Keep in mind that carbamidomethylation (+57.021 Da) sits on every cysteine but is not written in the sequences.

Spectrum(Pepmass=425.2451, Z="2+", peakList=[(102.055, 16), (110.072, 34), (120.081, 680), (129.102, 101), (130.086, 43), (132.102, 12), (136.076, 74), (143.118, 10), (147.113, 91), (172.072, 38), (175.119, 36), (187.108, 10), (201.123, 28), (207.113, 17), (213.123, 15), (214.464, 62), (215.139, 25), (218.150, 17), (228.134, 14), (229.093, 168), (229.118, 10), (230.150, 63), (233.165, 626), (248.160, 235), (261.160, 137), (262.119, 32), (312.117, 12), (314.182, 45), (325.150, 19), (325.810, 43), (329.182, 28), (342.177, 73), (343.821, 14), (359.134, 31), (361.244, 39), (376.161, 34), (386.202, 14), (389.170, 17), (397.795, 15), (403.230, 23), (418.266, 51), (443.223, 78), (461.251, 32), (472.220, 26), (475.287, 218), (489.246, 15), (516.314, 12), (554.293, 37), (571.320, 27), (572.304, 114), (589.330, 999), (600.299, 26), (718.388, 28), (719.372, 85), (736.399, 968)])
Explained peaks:
147.113  y1
589.330  y5
736.399  y6
261.160  b2
129.102  y1-H2O
130.086  y1-NH3
571.320  y5-H2O
572.304  y5-NH3
718.388  y6-H2O
719.372  y6-NH3
233.165  a2
314.182  QGK internal
443.223  EQGK internal
102.055  immonium E
120.081  immonium F
Likeliest peptide: IFEQGKK
How sure: low
Precursor neutral mass: 848.476 Da

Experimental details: The sample material stems from Homo sapiens. Conditions of this sample: strain: HEK293; material: cell lysate pull-down (bound fraction); extract: nanotrap immunoprecipitation. The proteins underwent trypsin digestion. The mass spectrometer was Q Exactive HF. Charge deconvolution was applied to those fragments whose charge was readable.